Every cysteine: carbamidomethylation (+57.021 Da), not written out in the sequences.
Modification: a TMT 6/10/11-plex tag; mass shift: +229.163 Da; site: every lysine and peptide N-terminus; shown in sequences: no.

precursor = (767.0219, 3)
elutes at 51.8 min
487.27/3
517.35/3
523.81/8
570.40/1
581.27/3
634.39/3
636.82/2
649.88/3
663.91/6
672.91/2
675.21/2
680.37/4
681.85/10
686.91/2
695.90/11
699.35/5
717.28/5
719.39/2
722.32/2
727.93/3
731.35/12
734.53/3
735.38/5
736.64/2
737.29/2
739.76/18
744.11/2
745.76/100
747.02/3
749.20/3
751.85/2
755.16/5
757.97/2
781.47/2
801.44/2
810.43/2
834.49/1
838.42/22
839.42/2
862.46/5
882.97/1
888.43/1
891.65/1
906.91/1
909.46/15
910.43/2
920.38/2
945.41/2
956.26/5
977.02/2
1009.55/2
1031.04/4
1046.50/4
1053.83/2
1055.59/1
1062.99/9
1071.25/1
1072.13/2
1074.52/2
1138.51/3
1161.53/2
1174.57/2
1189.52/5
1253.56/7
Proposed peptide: QEFEVM(ox)EDHAGTYGLGDR, probability 99%
Elemental formula: C95[13C]4H148N25[15N]O35S
Calculated mass: 2298.0426 Da
Intensity explained: 37%
Backbone bonds with an ion: 13 of 17
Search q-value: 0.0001
Order not fixed by the main ion series: Q1-E2, E4-V5, M6-E7, G16-D17
Assigned peaks: 517.35 = y5, 680.37 = y6, 781.47 = y7, 838.42 = y8, 909.46 = y9, 1046.50 = y10, 523.81 = y10^2, 1161.53 = y11, 581.27 = y11^2, 719.39 = y13^2, 487.27 = b2, 634.39 = b3, 862.46 = b5, 1138.51 = b7, 1253.56 = b8, 695.90 = b9^2, 731.35 = b10^2, 920.38 = b14^2, 977.02 = b15^2, 1062.99 = b17^2, 735.38 = a4, 839.42 = y8 iso1, 910.43 = y9 iso1

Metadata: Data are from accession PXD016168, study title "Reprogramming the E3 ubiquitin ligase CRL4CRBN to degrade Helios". Taxon: Homo sapiens. Sample conditions: run type: fraction series; strain: Jurkat; material: cells; health: T-cell acute lymphoblastic leukemia cell line; time: 4 hours; tmt channels: vehicle (DMSO) x3, ALV1 1 µM, ALV2 1 µM; fraction: 6. Protein cleavage by trypsin. Acquired on Orbitrap Fusion Lumos with CID. Fragment tolerance: 0.5 m/z.